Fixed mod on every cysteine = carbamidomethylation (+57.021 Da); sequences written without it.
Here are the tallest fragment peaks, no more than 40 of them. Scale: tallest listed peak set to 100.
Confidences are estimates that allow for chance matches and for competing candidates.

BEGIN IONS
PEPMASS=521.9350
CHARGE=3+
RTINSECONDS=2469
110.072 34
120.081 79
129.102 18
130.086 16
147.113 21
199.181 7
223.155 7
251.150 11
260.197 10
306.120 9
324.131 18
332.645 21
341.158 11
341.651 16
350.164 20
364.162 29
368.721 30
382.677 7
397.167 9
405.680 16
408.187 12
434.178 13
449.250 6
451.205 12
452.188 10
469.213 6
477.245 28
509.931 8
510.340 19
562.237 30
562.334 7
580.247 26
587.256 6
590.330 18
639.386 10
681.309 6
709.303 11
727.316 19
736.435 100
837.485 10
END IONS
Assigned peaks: 736.435 (y6+) | 120.081 (imm(F)) | 110.072 (imm(H)) | 562.237 (b5-H2O+) | 368.721 (y6++) | 364.162 (b6++) | 477.245 (internal PEHI) | 580.247 (b5+) | 147.113 (y1+) | 727.316 (b6+) | 510.340 (y4+) | 129.102 (y1-H2O+) | 590.330 (internal PEHIL) | 324.131 (b3+) | 130.086 (y1-NH3+) | 405.680 (b7-H2O++) | 434.178 (b4-H2O+) | 451.205 (internal GHQQ) | 709.303 (b6-H2O+) | 251.150 (internal HI) | 837.485 (y7+) | 260.197 (y2+) | 639.386 (y5+) | 452.188 (b4+) | 306.120 (b3-H2O+) | 223.155 (internal HI-CO) | 587.256 (b10-H2O++)
Candidate sequences: {"EGHQQFTPEHILK": "99%"}
Formula: C70H106N20O21
Calculated monoisotopic mass: 1562.7841 Da
Precursor mass error: -0.6 ppm
Share of listed intensity explained: 82%
Bonds covered: 9 of 12
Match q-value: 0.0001
Observed mass: 1562.783 Da
Order not shown by the fragments: E1-H3, H10-I11

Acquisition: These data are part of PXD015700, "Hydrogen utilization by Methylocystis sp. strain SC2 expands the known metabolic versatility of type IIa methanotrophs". The sample analysed here came from Methylocystis hydrogenophila. The study tests whether the type IIa methanotroph Methylocystis sp. strain SC2 can use hydrogen together with methane to raise biomass and protein yield. Cultures were grown at different CH4/O2 ratios with or without added H2, and their proteomes were compared by label-free proteomics. Recorded for this sample: strain: SC2; material: cells. Digested with trypsin. Run on Q Exactive.